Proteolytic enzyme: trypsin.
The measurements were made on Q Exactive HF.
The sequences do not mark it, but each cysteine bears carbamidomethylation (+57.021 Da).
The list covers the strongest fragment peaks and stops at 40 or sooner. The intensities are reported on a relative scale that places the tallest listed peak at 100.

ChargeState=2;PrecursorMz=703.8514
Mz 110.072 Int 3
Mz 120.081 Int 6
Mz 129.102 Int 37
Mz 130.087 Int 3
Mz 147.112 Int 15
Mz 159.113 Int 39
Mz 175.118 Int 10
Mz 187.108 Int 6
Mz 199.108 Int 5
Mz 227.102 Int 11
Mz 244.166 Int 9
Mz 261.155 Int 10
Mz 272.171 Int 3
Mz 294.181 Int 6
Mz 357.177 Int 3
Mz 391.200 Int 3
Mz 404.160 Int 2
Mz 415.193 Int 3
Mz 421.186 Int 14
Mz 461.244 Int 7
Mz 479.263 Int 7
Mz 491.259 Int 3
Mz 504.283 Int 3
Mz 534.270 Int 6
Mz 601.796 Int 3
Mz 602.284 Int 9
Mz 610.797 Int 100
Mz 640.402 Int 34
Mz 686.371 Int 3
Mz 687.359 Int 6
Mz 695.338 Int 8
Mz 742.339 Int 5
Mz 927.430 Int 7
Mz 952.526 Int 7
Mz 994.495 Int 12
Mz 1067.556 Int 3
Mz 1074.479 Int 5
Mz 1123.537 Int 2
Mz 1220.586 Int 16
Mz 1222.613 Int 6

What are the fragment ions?
147.11 y1, 294.18 y2, 479.26 y4, 695.34 y6, 994.50 y9, 1123.54 y10, 1220.59 y11, 610.80 y11^2, 187.11 b2, 129.10 y1-H2O, 130.09 y1-NH3, 601.80 y11-H2O^2, 602.28 y11-NH3^2, 159.11 a2, 199.11 internal PE-CO, 227.10 internal PE, 120.08 imm. F

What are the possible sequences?
SVPEGNKTDNAFK, probability 0.99